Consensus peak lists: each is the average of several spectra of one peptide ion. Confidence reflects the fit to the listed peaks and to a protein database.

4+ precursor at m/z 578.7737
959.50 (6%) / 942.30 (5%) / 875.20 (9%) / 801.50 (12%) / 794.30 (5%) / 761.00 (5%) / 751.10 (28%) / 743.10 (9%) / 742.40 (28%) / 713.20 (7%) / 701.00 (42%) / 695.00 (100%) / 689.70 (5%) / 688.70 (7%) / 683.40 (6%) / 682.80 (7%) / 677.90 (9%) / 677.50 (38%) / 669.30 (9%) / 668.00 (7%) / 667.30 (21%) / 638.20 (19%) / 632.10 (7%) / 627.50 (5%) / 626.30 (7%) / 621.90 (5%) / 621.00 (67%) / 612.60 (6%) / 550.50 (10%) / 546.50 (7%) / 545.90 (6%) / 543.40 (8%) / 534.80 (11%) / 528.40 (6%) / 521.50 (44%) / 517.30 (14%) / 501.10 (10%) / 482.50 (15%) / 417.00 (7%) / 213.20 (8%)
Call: DPTSYFTFLNYLHSHGQER, 0.99
Modified residues: none
Molecular formula: C105H146N28O32
Bond coverage: 11 of 18
Source protein: L-ornithine N(5)-monooxygenase (sib2, Q9P7T0)
Taxon: Schizosaccharomyces pombe
Matched peaks: 213.20 b2; 482.50 y8 2+; 501.10 y12 3+; 534.80 y13 3+; 621.00 y10 2+; 626.30 y5; 638.20 y15 3+; 667.30 y16 3+; 677.50 y11 2+; 683.40 a6; 701.00 y17 3+; 713.20 y6; 751.10 y12 2+; 794.30 b7-H2O; 801.50 y13 2+; 875.20 y14 2+; 959.50 b8

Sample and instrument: Organism: Schizosaccharomyces pombe. Which fragmentation method? CID. Fragments were measured at unit resolution, so match them within 0.5 m/z.